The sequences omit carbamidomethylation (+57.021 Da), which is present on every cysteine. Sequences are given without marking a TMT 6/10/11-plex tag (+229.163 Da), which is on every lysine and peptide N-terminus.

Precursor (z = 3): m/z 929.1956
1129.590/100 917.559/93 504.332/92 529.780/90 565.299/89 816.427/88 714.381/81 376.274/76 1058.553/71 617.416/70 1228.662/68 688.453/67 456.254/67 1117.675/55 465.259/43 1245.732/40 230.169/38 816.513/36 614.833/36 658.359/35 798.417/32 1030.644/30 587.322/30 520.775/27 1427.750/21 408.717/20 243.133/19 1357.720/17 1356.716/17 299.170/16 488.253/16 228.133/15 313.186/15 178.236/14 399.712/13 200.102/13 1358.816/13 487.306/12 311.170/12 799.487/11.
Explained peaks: 376.274 -> y1, 504.332 -> y2, 617.416 -> y3, 688.453 -> y4, 816.513 -> y5, 917.559 -> y6, 1030.644 -> y7, 1117.675 -> y8, 1245.732 -> y9, 1358.816 -> y10, 488.253 -> b2, 587.322 -> b3, 658.359 -> b4, 816.427 -> b6, 1058.553 -> b8, 1129.590 -> b9, 1228.662 -> b10, 1356.716 -> b11, 1427.750 -> b12, 487.306 -> y2-NH3, 799.487 -> y5-NH3, 798.417 -> b6-H2O, 200.102 -> internal QA, 228.133 -> internal VQ, 243.133 -> internal LE, 299.170 -> internal AVQ, 313.186 -> internal QAI, 230.169 -> intact tag, 1357.720 -> b11 isotope
Candidate peptides:
  EEVAGTLEAVQAIQSITQALQK, high
Elemental formula: C116[13C]8H211N29[15N]2O40 | Calculated monoisotopic mass: 2784.5639 Da | Precursor error: +0.4 ppm | Matched intensity: 71% | Organism: Felis catus | Precursor neutral mass: 2784.565 Da

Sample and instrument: Source species: Felis catus. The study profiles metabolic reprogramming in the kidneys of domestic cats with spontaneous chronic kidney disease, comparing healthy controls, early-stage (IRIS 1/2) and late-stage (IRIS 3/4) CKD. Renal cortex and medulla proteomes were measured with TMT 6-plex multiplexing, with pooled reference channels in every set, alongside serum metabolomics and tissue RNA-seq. Tissue bead-beaten in RIPA, spiked with beta-lactoglobulin, reduced, alkylated, acetone precipitated, trypsin/Lys-C digested, TMT 6-plex labelled, pooled, RP and SCX cleaned; nanoLC-MS/MS on Orbitrap Fusion Lumos, three injections per TMT set. Recorded for this sample: material: kidney cortex. The protease here was trypsin. The instrument used was Orbitrap Fusion Lumos.